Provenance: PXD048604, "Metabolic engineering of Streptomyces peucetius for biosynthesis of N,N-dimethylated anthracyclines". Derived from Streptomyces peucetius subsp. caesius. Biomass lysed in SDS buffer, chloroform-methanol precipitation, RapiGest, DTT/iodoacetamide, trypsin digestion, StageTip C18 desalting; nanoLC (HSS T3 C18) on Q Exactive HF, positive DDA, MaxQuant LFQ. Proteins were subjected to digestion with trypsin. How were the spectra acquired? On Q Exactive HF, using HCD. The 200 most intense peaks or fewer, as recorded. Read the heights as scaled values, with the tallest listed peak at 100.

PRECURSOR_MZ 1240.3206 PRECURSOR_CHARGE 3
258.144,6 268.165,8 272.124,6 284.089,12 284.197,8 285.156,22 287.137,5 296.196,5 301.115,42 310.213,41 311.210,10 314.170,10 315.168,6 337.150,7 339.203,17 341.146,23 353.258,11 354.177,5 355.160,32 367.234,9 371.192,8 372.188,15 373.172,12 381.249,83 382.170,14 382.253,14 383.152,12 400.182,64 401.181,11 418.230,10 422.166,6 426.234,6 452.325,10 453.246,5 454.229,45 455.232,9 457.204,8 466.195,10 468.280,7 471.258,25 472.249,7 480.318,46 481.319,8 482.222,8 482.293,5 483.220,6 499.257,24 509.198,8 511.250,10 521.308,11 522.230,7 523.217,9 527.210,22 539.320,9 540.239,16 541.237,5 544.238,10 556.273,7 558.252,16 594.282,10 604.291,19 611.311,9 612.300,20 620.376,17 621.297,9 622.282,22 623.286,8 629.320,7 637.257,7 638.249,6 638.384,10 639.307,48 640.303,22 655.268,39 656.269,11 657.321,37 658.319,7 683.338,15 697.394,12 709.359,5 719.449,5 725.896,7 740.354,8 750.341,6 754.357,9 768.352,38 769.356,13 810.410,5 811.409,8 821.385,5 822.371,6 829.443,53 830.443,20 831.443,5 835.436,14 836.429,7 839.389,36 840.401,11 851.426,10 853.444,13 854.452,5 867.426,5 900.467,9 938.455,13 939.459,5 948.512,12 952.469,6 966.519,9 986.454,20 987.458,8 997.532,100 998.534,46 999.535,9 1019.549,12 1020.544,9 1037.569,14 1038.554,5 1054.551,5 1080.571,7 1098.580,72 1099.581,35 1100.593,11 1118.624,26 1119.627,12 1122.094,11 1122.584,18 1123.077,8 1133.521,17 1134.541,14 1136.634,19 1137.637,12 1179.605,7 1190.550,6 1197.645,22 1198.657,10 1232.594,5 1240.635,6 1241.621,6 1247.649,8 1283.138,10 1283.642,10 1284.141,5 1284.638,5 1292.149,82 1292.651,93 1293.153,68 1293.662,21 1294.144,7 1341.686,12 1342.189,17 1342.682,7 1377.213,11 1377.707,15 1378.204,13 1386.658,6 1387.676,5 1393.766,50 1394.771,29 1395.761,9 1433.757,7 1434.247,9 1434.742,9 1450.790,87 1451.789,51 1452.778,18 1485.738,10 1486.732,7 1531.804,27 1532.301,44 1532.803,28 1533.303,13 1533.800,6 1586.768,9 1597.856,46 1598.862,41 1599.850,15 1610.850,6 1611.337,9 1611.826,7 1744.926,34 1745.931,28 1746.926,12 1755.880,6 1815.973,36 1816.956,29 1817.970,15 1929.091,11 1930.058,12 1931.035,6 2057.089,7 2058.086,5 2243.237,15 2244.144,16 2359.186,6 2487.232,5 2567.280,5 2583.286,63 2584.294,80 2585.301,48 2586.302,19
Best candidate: VGQDVGTPVIAVPGADGEQIAFFGPVVTPAPKGEEAAK
Estimated confidence: 99%
Runners-up: none in contention
Mods: none; Molecular formula: C168H264N42O53; Theoretical neutral mass: 3717.9254 Da; Mass error: +3.9 ppm; Share of listed intensity explained: 69%; Bond coverage: 24 of 37; From protein: DsbA family protein (OGH68_11995, A0ABY6I830); Residues: 147-184; Organism: Streptomyces peucetius; Neutral mass: 3717.940 Da
Peak labels: int(VGT) at 258.144 | int(AVP) at 268.165 | int(DVG) at 272.124 | int(VIA) at 284.197 | b3+ at 285.156 | int(PVV) at 296.196 | int(GQD) at 301.115 | int(PVI) at 310.213 | int(KGE) at 315.168 | int(PGAD) at 341.146 | int(EQI) at 371.192 | a4+ at 372.188 | int(DVGT) at 373.172 | int(PVIA) at 381.249 | b4-H2O+ at 382.170 | int(PVIA) iso1 at 382.253 | b4-NH3+ at 383.152 | b4+ at 400.182 | b4+ iso1 at 401.181 | y4+ at 418.230 | a5+ at 471.258 | int(PVIAV) at 480.318 | int(PVIAV) iso1 at 481.319 | b5-NH3+ at 482.222 | b5+ at 499.257 | int(PGADGE) at 527.210 | b6+ at 556.273 | y6+ at 604.291 | int(PKGEEA) at 612.300 | b7-H2O+ at 639.307 | b7+ at 657.321 | b7+ iso1 at 658.319 | y14++ at 697.394 | y15++ at 725.896 | y8+ at 829.443 | y8+ iso1 at 830.443 | y8+ iso2 at 831.443 | b9-H2O+ at 835.436 | b9-NH3+ at 836.429 | b9+ at 853.444 | b9+ iso1 at 854.452 | y9+ at 900.467 | b10-H2O+ at 948.512 | b10+ at 966.519 | y10+ at 997.532 | y10+ iso1 at 998.534 | y10+ iso2 at 999.535 | b11-H2O+ at 1019.549 | b11-H2O+ iso1 at 1020.544 | b11+ at 1037.569 | y11-H2O+ at 1080.571 | y11+ at 1098.580 | y11+ iso1 at 1099.581 | y11+ iso2 at 1100.593 | b12-H2O+ at 1118.624 | b12-H2O+ iso1 at 1119.627 | y22++ at 1122.094 | b12+ at 1136.634 | b12+ iso1 at 1137.637 | y23++ at 1179.605 | y12+ at 1197.645 | y12+ iso1 at 1198.657 | y26-H2O++ at 1283.138 | y26-H2O++ iso1 at 1283.642 | y26-H2O++ iso2 at 1284.141 | y26-H2O++ iso3 at 1284.638 | y26++ at 1292.149 | y26++ iso1 at 1292.651 | y26++ iso2 at 1293.153 | y26++ iso3 at 1293.662 | y27++ at 1341.686 | y27++ iso1 at 1342.189 | y27++ iso2 at 1342.682 | y28++ at 1377.213 | y28++ iso1 at 1377.707 | y28++ iso2 at 1378.204 | y14+ at 1393.766 | y14+ iso1 at 1394.771 | y29++ at 1433.757 | y29++ iso1 at 1434.247 | y29++ iso2 at 1434.742 | y15+ at 1450.790 | y15+ iso1 at 1451.789 | y31++ at 1531.804 | y31++ iso1 at 1532.301 | y31++ iso2 at 1532.803 | y31++ iso3 at 1533.303 | y16+ at 1597.856 | y16+ iso1 at 1598.862 | y33++ at 1610.850 | y17+ at 1744.926 | y17+ iso1 at 1745.931 | y17+ iso2 at 1746.926 | y18+ at 1815.973 | y20+ at 2057.089 | y20+ iso1 at 2058.086 | y26+ at 2583.286 | y26+ iso1 at 2584.294 | y26+ iso2 at 2585.301 | y26+ iso3 at 2586.302